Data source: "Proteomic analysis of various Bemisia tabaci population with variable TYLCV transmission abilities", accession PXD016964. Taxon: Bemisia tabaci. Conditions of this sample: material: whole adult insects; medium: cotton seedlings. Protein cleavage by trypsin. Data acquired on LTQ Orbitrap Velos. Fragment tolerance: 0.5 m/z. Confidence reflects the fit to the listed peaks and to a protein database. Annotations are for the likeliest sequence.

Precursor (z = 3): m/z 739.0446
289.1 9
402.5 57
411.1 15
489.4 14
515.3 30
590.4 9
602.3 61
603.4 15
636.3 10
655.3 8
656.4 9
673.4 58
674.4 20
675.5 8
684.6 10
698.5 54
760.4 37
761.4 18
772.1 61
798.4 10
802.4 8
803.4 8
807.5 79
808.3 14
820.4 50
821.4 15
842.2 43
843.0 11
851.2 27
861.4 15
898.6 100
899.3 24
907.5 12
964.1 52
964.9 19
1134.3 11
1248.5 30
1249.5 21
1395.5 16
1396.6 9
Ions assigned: 289.1 -> y2, 515.3 -> y4, 602.3 -> y5, 673.4 -> y6, 820.4 -> y7, 590.4 -> b5, 760.4 -> b7, 861.4 -> b8, 1248.5 -> b13, 1395.5 -> b14, 698.5 -> b14++, 772.1 -> b15++, 807.5 -> b16++, 851.2 -> b17++, 907.5 -> b18++, 964.1 -> b19++, 655.3 -> y6-H2O, 656.4 -> y6-NH3, 802.4 -> y7-H2O, 798.4 -> b16-H2O++, 842.2 -> b17-H2O++, 898.6 -> b18-H2O++, 603.4 -> y5 M+1, 674.4 -> y6 M+1, 761.4 -> b7 M+1, 821.4 -> y7 M+1, 1249.5 -> b13 M+1, 1396.6 -> b14 M+1
Proposed peptide: IPFMTGITSGEGGFFASIINR
Certainty: 0.99
Alternative assignments: none found
PTMs: none; Mass error: -1.1 ppm; Matched intensity: 81%; Bonds covered: 10 of 20; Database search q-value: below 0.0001; Organism: Bemisia tabaci; Neutral mass: 2214.112 Da